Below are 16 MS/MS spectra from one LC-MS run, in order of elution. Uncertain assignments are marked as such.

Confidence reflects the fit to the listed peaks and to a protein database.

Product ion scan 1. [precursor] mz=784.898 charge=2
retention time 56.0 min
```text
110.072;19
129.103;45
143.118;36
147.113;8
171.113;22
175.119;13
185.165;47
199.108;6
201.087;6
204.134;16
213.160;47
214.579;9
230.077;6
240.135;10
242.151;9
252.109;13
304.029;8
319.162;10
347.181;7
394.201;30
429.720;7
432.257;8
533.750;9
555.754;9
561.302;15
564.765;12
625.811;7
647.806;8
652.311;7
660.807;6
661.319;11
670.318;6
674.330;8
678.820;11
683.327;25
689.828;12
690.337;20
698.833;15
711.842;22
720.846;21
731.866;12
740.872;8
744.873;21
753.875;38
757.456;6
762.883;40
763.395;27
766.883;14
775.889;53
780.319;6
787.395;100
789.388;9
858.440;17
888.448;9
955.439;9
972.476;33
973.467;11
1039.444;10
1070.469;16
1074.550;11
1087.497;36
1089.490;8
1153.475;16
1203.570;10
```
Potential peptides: {"HNLESVVGVGDTQGR isolated at M+1": "possible, 55%", "anything else": "possible, 45%"}
Ion assignments: {"H immonium": 110.072, "y1": 175.119, "b2": 252.109, "b3-H2O": 347.181, "precursor-NH3++": 775.889, "y8": 789.388, "y9": 888.448, "y11": 1074.550}

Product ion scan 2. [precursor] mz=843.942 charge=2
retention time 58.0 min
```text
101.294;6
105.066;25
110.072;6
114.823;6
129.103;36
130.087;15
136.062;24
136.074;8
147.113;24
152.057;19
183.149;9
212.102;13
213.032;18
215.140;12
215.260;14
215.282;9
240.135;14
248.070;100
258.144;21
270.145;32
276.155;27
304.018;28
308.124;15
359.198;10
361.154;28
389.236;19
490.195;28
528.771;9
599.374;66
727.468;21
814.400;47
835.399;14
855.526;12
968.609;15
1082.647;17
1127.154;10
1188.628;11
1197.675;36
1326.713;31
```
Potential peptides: {"SC(cam)IEN(deam)NLQKPIIEK": "likely, 80%", "SC(cam)IENN(deam)LQKPIIEK": "unlikely, 5%"}
Ion assignments, taking the likeliest candidate: {"y1-H2O": 129.103, "y1-NH3": 130.087, "y1": 147.113, "b2": 248.070, "y2-H2O": 258.144, "y2": 276.155, "b3": 361.154, "y3": 389.236, "b4": 490.195, "y5": 599.374, "y6": 727.468, "y7": 855.526, "y8": 968.609, "y9": 1082.647, "y10": 1197.675, "y11": 1326.713}

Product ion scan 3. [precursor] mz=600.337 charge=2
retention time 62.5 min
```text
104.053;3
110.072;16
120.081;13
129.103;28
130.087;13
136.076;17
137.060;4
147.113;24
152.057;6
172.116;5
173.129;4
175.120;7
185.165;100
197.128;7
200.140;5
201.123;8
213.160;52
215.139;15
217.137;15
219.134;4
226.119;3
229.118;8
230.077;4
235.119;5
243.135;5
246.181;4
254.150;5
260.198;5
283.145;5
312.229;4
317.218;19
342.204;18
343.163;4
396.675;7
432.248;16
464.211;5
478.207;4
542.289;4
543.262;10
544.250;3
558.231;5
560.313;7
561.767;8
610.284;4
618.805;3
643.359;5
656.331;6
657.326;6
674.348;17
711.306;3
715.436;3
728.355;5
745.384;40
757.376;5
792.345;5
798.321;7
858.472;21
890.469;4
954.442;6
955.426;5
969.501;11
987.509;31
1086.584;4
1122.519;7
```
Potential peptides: {"LVEIANQN(deam)GIK": "confident, 99%"}
Ion assignments: {"y1-H2O": 129.103, "y1-NH3": 130.087, "y1": 147.113, "a2": 185.165, "int(VE-CO)": 201.123, "b2": 213.160, "int(EI-CO)": 215.139, "int(VE)": 229.118, "int(EI)": 243.135, "y2": 260.198, "y3": 317.218, "b3": 342.204, "y4": 432.248, "y5": 560.313, "y6-NH3": 657.326, "y6": 674.348, "y7-NH3": 728.355, "y7": 745.384, "y8": 858.472, "y9-H2O": 969.501, "y9": 987.509, "y10": 1086.584}

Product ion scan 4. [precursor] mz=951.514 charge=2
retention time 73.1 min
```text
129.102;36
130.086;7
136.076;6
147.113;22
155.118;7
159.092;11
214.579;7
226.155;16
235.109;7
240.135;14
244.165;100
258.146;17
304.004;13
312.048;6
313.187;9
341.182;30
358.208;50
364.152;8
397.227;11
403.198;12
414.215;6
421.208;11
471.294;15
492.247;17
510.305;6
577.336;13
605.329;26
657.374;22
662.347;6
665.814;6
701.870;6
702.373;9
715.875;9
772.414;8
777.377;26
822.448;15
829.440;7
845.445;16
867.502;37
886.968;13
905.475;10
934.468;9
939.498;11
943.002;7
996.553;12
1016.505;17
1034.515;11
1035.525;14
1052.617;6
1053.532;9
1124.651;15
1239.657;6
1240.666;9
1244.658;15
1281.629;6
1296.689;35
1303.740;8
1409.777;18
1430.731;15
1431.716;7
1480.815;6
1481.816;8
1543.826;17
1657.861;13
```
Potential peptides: {"KEYAIGDKEPIWINPK isolated at M+1": "confident, 99%"}
Ion assignments: {"y1-H2O": 129.102, "y1-NH3": 130.086, "Y immonium": 136.076, "y1": 147.113, "W immonium": 159.092, "y2-H2O": 226.155, "int(YA)": 235.109, "b2-H2O": 240.135, "y2": 244.165, "b2": 258.146, "y3-NH3": 341.182, "y3": 358.208, "int(EYA)": 364.152, "b3-H2O": 403.198, "int(WIN)": 414.215, "b3": 421.208, "y4": 471.294, "b4": 492.247, "int(PIWI)": 510.305, "a5": 577.336, "b5": 605.329, "y5": 657.374, "b6": 662.347, "b12++": 715.875, "b13++": 772.414, "b7": 777.377, "y14++": 822.448, "b14++": 829.440, "y7": 867.502, "y15++": 886.968, "b8": 905.475, "y8": 996.553, "b9-H2O": 1016.505, "b9": 1034.515, "b9 M+1": 1035.525, "y9": 1124.651, "b11": 1244.658, "y11": 1296.689, "y12": 1409.777, "b12": 1430.731, "y13": 1480.815, "y13 M+1": 1481.816, "b13": 1543.826, "b14": 1657.861}

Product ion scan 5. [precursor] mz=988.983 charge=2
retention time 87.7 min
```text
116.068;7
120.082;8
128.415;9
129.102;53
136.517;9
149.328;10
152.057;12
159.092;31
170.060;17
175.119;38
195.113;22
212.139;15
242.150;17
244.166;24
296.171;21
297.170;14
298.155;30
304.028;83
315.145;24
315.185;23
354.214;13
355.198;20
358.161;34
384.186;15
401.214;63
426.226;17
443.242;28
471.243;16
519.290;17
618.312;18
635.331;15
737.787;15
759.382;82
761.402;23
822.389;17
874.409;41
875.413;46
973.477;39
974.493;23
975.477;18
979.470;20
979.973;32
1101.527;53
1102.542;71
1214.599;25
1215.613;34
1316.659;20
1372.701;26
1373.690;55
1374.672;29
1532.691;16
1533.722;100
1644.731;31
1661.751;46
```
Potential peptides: {"KWQC(cam)GTIQ(deam)VDMNLPER isolated at M+1": "possible, 60%", "KWQC(cam)GTIQVDMNLPER isolated at M+2": "unlikely, 30%"}
Ion assignments, taking the likeliest candidate: {"W immonium": 159.092, "y1": 175.119, "b2-H2O": 297.170, "b2-NH3": 298.155, "int(WQ)": 315.145, "b2": 315.185, "y3-NH3": 384.186, "y3": 401.214, "b3": 443.242, "y6": 759.382, "y14-H2O++": 822.389, "b7": 874.409, "b7 M+1": 875.413, "y8": 973.477, "precursor-H2O++": 979.470, "precursor-NH3++": 979.973, "b9": 1102.542, "y10": 1215.613, "y11": 1316.659, "y12": 1373.690, "y13": 1533.722, "y14-NH3": 1644.731, "y14": 1661.751}

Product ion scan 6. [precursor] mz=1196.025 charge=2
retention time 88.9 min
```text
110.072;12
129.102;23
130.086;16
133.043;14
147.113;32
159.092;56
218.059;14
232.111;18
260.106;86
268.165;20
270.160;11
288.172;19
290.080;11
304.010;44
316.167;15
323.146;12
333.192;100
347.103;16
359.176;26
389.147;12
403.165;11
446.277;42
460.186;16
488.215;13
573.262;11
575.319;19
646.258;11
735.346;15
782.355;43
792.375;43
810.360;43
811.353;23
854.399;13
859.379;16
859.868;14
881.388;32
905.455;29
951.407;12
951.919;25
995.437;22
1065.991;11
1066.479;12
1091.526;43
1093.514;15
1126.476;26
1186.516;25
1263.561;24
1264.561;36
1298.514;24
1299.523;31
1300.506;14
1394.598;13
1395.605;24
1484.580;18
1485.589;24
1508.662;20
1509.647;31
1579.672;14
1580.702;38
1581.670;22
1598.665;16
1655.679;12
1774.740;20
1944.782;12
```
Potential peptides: {"VC(cam)VEGAGHANMGDGELGC(cam)ELWK isolated at M+2": "confident, 99%"}
Ion assignments: {"H immonium": 110.072, "y1-H2O": 129.102, "y1-NH3": 130.086, "C(cam) immonium": 133.043, "y1": 147.113, "W immonium": 159.092, "int(GC(cam))": 218.059, "a2": 232.111, "b2": 260.106, "int(C(cam)E)": 290.080, "y2-NH3": 316.167, "int(HAN)": 323.146, "y2": 333.192, "int(GC(cam)E)": 347.103, "b3": 359.176, "int(C(cam)VE)": 389.147, "int(C(cam)EL)": 403.165, "y3": 446.277, "int(ELGC(cam))": 460.186, "b4": 488.215, "y4": 575.319, "y5": 735.346, "y6": 792.375, "b8": 810.360, "b9": 881.388, "y7": 905.455, "y18++": 951.407, "b10": 995.437, "y9": 1091.526, "b11": 1126.476, "precursor-NH3++": 1186.516, "y11": 1263.561, "y11 M+1": 1264.561, "b13": 1298.514, "b13 M+1": 1299.523, "y12": 1394.598, "y12 M+1": 1395.605, "b15": 1484.580, "b15 M+1": 1485.589, "y13": 1508.662, "y14": 1579.672}

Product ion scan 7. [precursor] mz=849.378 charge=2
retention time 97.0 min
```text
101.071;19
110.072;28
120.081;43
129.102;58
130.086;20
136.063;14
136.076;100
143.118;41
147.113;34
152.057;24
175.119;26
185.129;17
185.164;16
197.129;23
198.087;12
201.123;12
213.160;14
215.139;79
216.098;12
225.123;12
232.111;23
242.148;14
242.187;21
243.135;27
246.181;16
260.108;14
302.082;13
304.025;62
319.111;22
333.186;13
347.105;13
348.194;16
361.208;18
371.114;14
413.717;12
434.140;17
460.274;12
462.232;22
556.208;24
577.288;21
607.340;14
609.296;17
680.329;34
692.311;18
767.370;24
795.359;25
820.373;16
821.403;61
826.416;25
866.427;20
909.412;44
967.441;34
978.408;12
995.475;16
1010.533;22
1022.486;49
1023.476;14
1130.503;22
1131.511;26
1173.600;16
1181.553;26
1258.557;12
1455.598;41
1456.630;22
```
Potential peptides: {"QDGSQGEEVC(cam)FVDVK isolated at M+1": "confident, 98%"}
Ion assignments: {"a1": 101.071, "F immonium": 120.081, "y1-H2O": 129.102, "y1-NH3": 130.086, "y1": 147.113, "a2": 216.098, "y2": 246.181, "y3": 361.208, "b4-NH3": 371.114, "y4": 460.274, "b6-NH3": 556.208, "y5": 607.340, "y6": 767.370, "y8": 995.475, "y10": 1181.553}

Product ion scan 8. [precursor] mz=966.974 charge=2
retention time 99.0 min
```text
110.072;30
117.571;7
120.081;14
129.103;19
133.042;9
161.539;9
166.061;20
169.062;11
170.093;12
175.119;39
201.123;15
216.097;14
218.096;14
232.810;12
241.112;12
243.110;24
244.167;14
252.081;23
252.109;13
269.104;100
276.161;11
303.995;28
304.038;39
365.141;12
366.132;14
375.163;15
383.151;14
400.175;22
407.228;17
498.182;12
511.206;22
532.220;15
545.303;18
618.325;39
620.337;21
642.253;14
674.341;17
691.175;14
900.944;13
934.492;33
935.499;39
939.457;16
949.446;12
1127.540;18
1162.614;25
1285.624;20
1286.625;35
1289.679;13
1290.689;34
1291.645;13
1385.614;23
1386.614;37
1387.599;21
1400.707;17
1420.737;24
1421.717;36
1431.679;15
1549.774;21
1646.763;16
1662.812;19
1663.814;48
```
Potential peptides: {"MHNQMQNIFLEQIER isolated at M+2": "probable, 85%", "MHNQMQN(deam)IFLEQIER isolated at M+1": "unlikely, 10%"}
Ion assignments, taking the likeliest candidate: {"H immonium": 110.072, "F immonium": 120.081, "y1": 175.119, "a2": 241.112, "b2": 269.104, "b3-H2O": 365.141, "b3": 383.151, "b4": 511.206, "y4": 545.303, "b5": 642.253, "y5": 674.341, "y7": 934.492, "y7 M+1": 935.499, "y10": 1289.679, "y10 M+1": 1290.689, "b11": 1386.614, "y11": 1420.737, "y13": 1662.812, "y13 M+1": 1663.814}

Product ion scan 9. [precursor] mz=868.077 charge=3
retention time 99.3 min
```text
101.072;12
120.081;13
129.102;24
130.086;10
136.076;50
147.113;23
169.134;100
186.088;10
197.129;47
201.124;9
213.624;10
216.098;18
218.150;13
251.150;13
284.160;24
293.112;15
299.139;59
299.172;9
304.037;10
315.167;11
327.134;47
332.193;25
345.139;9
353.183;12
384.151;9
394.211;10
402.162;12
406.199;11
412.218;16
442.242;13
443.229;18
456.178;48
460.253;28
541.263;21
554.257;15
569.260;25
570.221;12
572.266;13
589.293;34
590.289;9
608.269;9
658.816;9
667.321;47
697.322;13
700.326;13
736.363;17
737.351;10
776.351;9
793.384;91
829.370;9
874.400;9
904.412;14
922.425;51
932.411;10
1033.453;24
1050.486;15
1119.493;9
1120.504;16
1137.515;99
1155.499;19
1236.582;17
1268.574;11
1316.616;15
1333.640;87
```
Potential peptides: {"YYELQSN(deam)AQGLPVSQEGFEQNAK isolated at M+1": "likely, 70%", "YYELQSNAQ(deam)GLPVSQEGFEQNAK isolated at M+1": "unlikely, 20%"}
Ion assignments, taking the likeliest candidate: {"Q immonium": 101.072, "F immonium": 120.081, "y1-H2O": 129.102, "y1-NH3": 130.086, "Y immonium": 136.076, "y1": 147.113, "int(PV-CO)": 169.134, "int(QG)": 186.088, "int(PV)": 197.129, "y2-NH3": 201.124, "int(QS)": 216.098, "y2": 218.150, "int(PVS)": 284.160, "int(YE)": 293.112, "a2": 299.139, "int(QGL)": 299.172, "y3-NH3": 315.167, "b2": 327.134, "y3": 332.193, "int(SQE)": 345.139, "int(QSN(deam)A)": 402.162, "int(YEL)": 406.199, "int(PVSQ)": 412.218, "y4-H2O": 442.242, "y4-NH3": 443.229, "b3": 456.178, "y4": 460.253, "a4": 541.263, "b4": 569.260, "y5-NH3": 572.266, "y5": 589.293, "y12++": 667.321, "b5": 697.322, "y6": 736.363, "y7-NH3": 776.351, "y7": 793.384, "y8-H2O": 904.412, "y8": 922.425, "y9-NH3": 1033.453, "y9": 1050.486, "y10": 1137.515, "b10": 1155.499, "y11": 1236.582, "b11": 1268.574, "y12-NH3": 1316.616, "y12": 1333.640}

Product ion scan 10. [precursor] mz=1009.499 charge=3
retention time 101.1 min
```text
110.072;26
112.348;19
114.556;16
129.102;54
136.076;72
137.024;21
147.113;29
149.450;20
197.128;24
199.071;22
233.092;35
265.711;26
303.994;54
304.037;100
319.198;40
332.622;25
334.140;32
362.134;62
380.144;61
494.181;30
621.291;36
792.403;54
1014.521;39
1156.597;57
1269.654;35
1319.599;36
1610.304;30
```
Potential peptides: {"YSEIQTNYSVN(deam)AGNTIIHQVGDTSITAK isolated at M+1": "unlikely, 20%", "YSEIQTNYSVNAGN(deam)TIIHQVGDTSITAK isolated at M+1": "unlikely, 20%", "YSEIQTN(deam)YSVNAGNTIIHQVGDTSITAK isolated at M+1": "unlikely, 15%", "anything else": "possible, 45%"}
Ion assignments, taking the likeliest candidate: {"H immonium": 110.072, "y1-H2O": 129.102, "Y immonium": 136.076, "y1": 147.113, "b2-H2O": 233.092, "y3": 319.198, "b3-H2O": 362.134, "b3": 380.144, "b5": 621.291, "y8": 792.403, "y11": 1156.597}

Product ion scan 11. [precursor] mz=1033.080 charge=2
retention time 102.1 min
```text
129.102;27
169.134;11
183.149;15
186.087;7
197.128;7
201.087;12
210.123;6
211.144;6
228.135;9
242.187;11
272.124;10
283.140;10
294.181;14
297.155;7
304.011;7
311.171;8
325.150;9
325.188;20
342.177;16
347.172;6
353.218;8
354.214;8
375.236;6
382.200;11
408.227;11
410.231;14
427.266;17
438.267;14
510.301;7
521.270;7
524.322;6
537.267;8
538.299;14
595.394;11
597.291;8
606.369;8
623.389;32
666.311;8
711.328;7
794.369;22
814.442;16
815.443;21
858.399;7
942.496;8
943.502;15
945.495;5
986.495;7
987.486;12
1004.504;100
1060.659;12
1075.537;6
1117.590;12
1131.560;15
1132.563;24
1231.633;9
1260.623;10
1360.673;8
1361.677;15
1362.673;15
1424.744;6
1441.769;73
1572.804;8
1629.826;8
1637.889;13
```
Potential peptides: {"LKANPVPINIPIGAEENFK isolated at M+1": "confident, 99%"}
Ion assignments: {"y1-H2O": 129.102, "int(PV-CO)": 169.134, "int(PI-CO)": 183.149, "int(AN)": 186.087, "int(PV)": 197.128, "int(AE)": 201.087, "int(PI)": 211.144, "int(IN)": 228.135, "b2": 242.187, "int(ANP)": 283.140, "y2": 294.181, "int(NPV)": 311.171, "int(PIN)": 325.188, "y3": 408.227, "b4": 427.266, "b5": 524.322, "y4": 537.267, "a6": 595.394, "int(PIGAEE)": 597.291, "b6": 623.389, "y5": 666.311, "y7": 794.369, "y9-H2O": 986.495, "y9-NH3": 987.486, "y9": 1004.504, "b10": 1060.659, "y10": 1117.590, "y11": 1231.633, "y13-NH3": 1424.744, "y13": 1441.769, "y15": 1637.889}

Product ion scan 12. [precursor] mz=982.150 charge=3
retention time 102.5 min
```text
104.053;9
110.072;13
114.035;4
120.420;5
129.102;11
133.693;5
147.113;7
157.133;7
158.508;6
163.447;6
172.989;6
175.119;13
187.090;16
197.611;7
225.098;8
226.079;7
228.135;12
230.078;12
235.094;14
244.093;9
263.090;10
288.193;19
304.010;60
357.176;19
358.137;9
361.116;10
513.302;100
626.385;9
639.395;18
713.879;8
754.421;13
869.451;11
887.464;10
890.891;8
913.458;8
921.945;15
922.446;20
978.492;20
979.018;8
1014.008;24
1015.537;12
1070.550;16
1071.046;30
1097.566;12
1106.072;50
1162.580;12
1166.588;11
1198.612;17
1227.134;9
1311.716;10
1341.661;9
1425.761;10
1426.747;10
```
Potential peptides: {"MMNNQ(deam)IALAINTSDNLSNKDDTHLIR isolated at M+1": "unlikely, 35%", "MMNN(deam)QIALAINTSDNLSNKDDTHLIR isolated at M+1": "unlikely, 25%", "MMN(deam)NQIALAINTSDNLSNKDDTHLIR isolated at M+1": "unlikely, 25%"}
Ion assignments, taking the likeliest candidate: {"M immonium": 104.053, "H immonium": 110.072, "y1": 175.119, "a2": 235.094, "b2": 263.090, "int(NQ(deam)I)": 357.176, "int(NNQ(deam))": 358.137, "y5": 639.395, "y6": 754.421, "y7": 869.451, "y16++": 921.945, "y16++ M+1": 922.446, "y17++": 978.492, "y18++": 1014.008, "y19++": 1070.550, "y19++ M+1": 1071.046, "y20-NH3++": 1097.566, "y20++": 1106.072, "y10": 1198.612, "y22++": 1227.134, "y11": 1311.716, "y12": 1425.761}

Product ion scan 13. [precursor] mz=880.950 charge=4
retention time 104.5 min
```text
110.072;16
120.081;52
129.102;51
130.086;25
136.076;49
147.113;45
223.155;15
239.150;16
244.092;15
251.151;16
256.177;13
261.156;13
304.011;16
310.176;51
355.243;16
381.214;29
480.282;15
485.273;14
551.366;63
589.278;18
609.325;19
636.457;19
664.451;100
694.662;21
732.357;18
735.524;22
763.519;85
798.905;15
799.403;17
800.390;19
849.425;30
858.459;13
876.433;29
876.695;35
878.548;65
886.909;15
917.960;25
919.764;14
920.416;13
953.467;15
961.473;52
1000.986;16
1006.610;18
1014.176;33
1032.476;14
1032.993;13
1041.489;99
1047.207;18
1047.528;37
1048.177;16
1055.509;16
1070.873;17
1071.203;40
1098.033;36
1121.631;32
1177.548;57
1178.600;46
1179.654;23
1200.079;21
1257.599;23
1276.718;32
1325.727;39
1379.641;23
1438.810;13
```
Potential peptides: {"VRVPVIVN(deam)QDGFIC(cam)SHTAQSVRPFSDEVAYK isolated at M+1": "probable, 90%"}
Ion assignments: {"H immonium": 110.072, "b2-NH3++": 120.081, "y1-H2O": 129.102, "y1-NH3": 130.086, "Y immonium": 136.076, "y1": 147.113, "b2-NH3": 239.150, "int(N(deam)Q)": 244.092, "b2": 256.177, "y2": 310.176, "b3": 355.243, "y3": 381.214, "y4": 480.282, "b5": 551.366, "y5": 609.325, "a6": 636.457, "b6": 664.451, "y18+++": 694.662, "y19+++": 732.357, "a7": 735.524, "b7": 763.519, "y14++": 798.905, "y14++ M+1": 799.403, "y21+++": 800.390, "y15++": 849.425, "precursor-NH3++++": 876.433, "b8": 878.548, "y16++": 917.960, "y24+++": 919.764, "y17++": 961.473, "b9": 1006.610, "b27+++": 1014.176, "y18-H2O++": 1032.476, "y18++": 1041.489, "y9": 1055.509, "b29+++": 1070.873, "b29+++ M+1": 1071.203, "y19++": 1098.033, "b10": 1121.631, "y21++": 1200.079, "y22++": 1257.599, "b12": 1325.727, "b13": 1438.810}

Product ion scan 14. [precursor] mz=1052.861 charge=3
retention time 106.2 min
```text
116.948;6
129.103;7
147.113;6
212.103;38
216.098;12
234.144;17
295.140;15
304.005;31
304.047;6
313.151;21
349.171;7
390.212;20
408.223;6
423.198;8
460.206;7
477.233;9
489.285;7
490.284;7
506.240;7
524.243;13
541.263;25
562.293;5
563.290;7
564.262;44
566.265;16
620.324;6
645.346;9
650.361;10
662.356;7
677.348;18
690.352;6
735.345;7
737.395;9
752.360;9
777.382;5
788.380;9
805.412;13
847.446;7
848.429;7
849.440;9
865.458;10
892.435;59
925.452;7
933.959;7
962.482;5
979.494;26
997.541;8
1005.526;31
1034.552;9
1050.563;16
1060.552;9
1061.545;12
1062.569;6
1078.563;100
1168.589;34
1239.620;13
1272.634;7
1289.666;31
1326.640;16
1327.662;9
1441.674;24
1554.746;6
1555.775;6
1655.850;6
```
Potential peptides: {"ANTLLHSQNVPNPNTLDSAYLSQLSQDSK isolated at M+1": "confident, 99%"}
Ion assignments: {"y1-H2O": 129.103, "y1": 147.113, "int(PN)": 212.103, "int(NT)": 216.098, "y2": 234.144, "int(PNT-H2O)": 295.140, "int(PNT)": 313.151, "y3": 349.171, "int(VPNP)": 408.223, "int(PNPN)": 423.198, "y4-NH3": 460.206, "y4": 477.233, "int(PNPNT)": 524.243, "int(PNTLD)": 541.263, "y5": 564.262, "y11++": 620.324, "b6": 650.361, "y6": 677.348, "b7": 737.395, "y7-NH3": 788.380, "y7": 805.412, "b8-H2O": 847.446, "b8-NH3": 848.429, "b16-NH3++": 849.440, "b8": 865.458, "y8": 892.435, "y17-NH3++": 925.452, "y17++": 933.959, "b9-NH3": 962.482, "b9": 979.494, "y9": 1005.526, "a10": 1050.563, "b10-H2O": 1060.552, "b10-NH3": 1061.545, "b10": 1078.563, "y10": 1168.589, "y11": 1239.620, "b12-NH3": 1272.634, "b12": 1289.666, "y12": 1326.640, "y13": 1441.674, "y14": 1554.746}

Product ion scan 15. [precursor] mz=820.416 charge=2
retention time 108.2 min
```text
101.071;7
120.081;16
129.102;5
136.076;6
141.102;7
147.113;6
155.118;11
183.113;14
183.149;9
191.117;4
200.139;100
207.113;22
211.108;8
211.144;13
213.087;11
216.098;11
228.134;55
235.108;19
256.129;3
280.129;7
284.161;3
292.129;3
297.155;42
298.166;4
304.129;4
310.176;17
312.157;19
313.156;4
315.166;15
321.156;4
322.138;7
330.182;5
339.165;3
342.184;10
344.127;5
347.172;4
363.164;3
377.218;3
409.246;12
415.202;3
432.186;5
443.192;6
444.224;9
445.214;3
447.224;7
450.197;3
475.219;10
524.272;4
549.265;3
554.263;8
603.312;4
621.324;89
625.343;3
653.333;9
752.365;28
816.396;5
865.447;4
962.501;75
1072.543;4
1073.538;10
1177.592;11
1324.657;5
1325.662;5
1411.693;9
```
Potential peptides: {"NISFSQPIMPDVYK isolated at M+1": "confident, 99%"}
Ion assignments: {"Q immonium": 101.071, "F immonium": 120.081, "y1-H2O": 129.102, "Y immonium": 136.076, "y1": 147.113, "int(PI-CO)": 183.149, "a2": 200.139, "int(SF-CO)": 207.113, "b2-NH3": 211.108, "int(PI)": 211.144, "int(PD)": 213.087, "int(SQ)": 216.098, "b2": 228.134, "int(SF)": 235.108, "b3-H2O": 297.155, "int(SFS-H2O)": 304.129, "y2": 310.176, "int(PDV)": 312.157, "b3": 315.166, "int(SFS)": 322.138, "int(PIM)": 342.184, "int(MPD)": 344.127, "int(FSQ)": 363.164, "y3": 409.246, "int(MPDV)": 443.192, "b4-H2O": 444.224, "int(SFSQ)": 450.197, "int(PDVY)": 475.219, "y4": 524.272, "b5": 549.265, "int(PIMPD)": 554.263, "y5-H2O": 603.312, "y5": 621.324, "int(PIMPDV)": 653.333, "y6": 752.365, "y7": 865.447, "y8": 962.501, "y9-H2O": 1072.543, "y9-NH3": 1073.538, "y10": 1177.592, "y11": 1324.657, "y11 M+1": 1325.662, "y12": 1411.693}

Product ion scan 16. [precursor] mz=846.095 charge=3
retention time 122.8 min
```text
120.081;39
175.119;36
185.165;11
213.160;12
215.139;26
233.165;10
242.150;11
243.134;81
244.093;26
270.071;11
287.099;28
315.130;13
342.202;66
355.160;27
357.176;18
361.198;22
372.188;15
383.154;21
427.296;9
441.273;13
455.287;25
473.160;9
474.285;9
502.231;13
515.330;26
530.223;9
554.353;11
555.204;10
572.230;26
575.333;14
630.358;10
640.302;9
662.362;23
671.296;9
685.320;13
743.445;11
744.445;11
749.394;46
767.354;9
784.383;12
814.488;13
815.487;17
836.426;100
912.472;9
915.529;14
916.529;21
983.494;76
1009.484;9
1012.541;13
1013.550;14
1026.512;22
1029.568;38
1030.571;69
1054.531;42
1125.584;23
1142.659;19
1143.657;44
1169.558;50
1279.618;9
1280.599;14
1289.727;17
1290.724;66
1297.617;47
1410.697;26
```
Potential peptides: {"IEVIVDENNVIQDAFSSSTLWR isolated at M+1": "confident, 99%"}
Ion assignments: {"F immonium": 120.081, "y1": 175.119, "int(VI-CO)": 185.165, "int(VI)": 213.160, "a2": 215.139, "int(IQ)": 242.150, "b2": 243.134, "int(EN)": 244.093, "int(QDA)": 315.130, "b3": 342.202, "int(IQD)": 357.176, "y2": 361.198, "int(EVIV)": 441.273, "b4": 455.287, "int(DENN)": 473.160, "y3": 474.285, "b5": 554.353, "y4": 575.333, "y11-H2O++": 640.302, "y5": 662.362, "y6": 749.394, "y7": 836.426, "b8": 912.472, "y8": 983.494, "b9-NH3": 1009.484, "b9": 1026.512, "y9": 1054.531, "b10": 1125.584, "y10": 1169.558, "y11-H2O": 1279.618, "y11-NH3": 1280.599, "y11": 1297.617, "y12": 1410.697}

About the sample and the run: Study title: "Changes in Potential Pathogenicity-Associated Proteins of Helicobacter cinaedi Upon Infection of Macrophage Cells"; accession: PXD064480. The sample was sourced from Helicobacter cinaedi CCUG 18818 = ATCC BAA-847. The sample: strain: ATCC BAA-847. For digestion, trypsin was used. Run on Q Exactive HF.